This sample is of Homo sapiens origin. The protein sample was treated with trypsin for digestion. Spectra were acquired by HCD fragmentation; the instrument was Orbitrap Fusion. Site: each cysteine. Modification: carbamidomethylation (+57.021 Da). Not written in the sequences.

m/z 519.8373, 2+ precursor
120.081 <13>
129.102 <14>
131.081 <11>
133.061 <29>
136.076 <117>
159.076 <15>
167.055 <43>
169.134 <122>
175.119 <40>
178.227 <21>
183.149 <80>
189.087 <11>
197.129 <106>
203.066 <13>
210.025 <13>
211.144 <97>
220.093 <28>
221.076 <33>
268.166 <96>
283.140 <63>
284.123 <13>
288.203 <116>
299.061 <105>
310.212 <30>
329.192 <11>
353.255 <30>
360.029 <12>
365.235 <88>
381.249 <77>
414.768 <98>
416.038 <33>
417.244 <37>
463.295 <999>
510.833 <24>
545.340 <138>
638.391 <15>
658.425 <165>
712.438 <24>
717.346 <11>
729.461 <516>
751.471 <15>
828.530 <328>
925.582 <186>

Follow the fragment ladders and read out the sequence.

Since the precursor at m/z 519.8373 has charge 2+, its neutral mass is 1037.660 Da.

Here is the y series, read from the C-terminus and starting from water plus a proton (19.018):
y1 175.119: +156.101 = R
y2 288.203: +113.084 = L/I
y3 417.244: +129.041 = E
y4 545.340: +128.096 = K
y5 658.425: +113.085 = L/I
y6 729.461: +71.036 = A
y7 828.530: +99.069 = V
y8 925.582: +97.052 = P
What remains between the final y ion and the whole peptide (MH+)? 113.09 = L/I

Reading from the N-terminal end, the b series starts at a proton (1.007):
b2 211.144: +210.137 = a gap that fits L/I + P (order open)
b3 310.212: +99.068 = V
b4 381.249: +71.037 = A
b ion 751.471: +370.222 = a gap, left open
Final b -> MH+ less water: 269.19 = a gap that fits L/I + R (order open)

The peptide in the match is IPVAIKELR, at 1037.660 Da by calculation. Caveat: nothing in these steps tells L from I.

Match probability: 0.99
Ion assignments: 169.134 is PV-CO internal, 175.119 is y1, 183.149 is a2, 197.129 is PV internal, 211.144 is b2, 268.166 is PVA internal, 288.203 is y2, 310.212 is b3, 353.255 is a4, 365.235 is y6++, 381.249 is b4, 414.768 is y7++, 417.244 is y3, 463.295 is y8++, 510.833 is precursor-H2O++, 545.340 is y4, 638.391 is PVAIKE internal, 658.425 is y5, 712.438 is y6-NH3, 729.461 is y6, 751.471 is b7, 828.530 is y7, 925.582 is y8